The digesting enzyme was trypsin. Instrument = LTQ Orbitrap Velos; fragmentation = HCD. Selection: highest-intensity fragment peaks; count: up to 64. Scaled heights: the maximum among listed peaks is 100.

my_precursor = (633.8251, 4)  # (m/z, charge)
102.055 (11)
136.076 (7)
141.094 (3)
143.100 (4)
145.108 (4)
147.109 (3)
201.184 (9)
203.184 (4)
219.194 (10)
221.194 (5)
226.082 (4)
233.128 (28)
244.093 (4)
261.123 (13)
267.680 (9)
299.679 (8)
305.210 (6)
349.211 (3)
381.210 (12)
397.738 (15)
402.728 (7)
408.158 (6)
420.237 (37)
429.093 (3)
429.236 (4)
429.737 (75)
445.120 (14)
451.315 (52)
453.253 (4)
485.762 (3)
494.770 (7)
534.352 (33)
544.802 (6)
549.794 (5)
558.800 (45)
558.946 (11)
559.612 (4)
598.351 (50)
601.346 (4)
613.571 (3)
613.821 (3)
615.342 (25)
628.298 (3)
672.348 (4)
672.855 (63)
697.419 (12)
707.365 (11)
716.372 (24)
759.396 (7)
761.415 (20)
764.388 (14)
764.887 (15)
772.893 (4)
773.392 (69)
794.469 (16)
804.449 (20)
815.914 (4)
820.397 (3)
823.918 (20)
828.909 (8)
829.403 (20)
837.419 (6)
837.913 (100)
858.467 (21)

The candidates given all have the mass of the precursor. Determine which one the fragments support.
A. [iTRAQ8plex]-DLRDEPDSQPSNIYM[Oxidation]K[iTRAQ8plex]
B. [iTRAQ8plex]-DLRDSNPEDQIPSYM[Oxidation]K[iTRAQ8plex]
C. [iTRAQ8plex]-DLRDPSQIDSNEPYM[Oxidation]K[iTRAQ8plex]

Answer: C

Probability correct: 99%
Matched peaks: 102.055 (Imm-E) | 136.076 (Imm-Y) | 226.082 (int. NE-H2O) | 233.128 (int. PY-CO) | 244.093 (int. NE) | 261.123 (int. PY) | 267.680 (y2-CH4SO²⁺) | 299.679 (y2²⁺) | 305.210 (tag ion) | 349.211 (y3-CH4SO²⁺) | 381.210 (y3²⁺) | 397.738 (y4-CH4SO²⁺) | 402.728 (b4²⁺) | 408.158 (int. PYM[Oxidation]) | 420.237 (b1) | 429.737 (y4²⁺) | 451.315 (y1) | 485.762 (b6-H2O²⁺) | 494.770 (b6²⁺) | 534.352 (y2-CH4SO) | 549.794 (b7-H2O²⁺) | 558.800 (b7²⁺) | 598.351 (y2) | 615.342 (b8²⁺) | 628.298 (int. PSQIDS) | 672.855 (b9²⁺) | 697.419 (y3-CH4SO) | 707.365 (b10-H2O²⁺) | 716.372 (b10²⁺) | 761.415 (y3) | 764.388 (b11-H2O²⁺) | 764.887 (b11-H2O²⁺ M+1) | 773.392 (b11²⁺) | 794.469 (y4-CH4SO) | 804.449 (b4) | 828.909 (b12-H2O²⁺) | 829.403 (b12-NH3²⁺) | 837.913 (b12²⁺) | 858.467 (y4)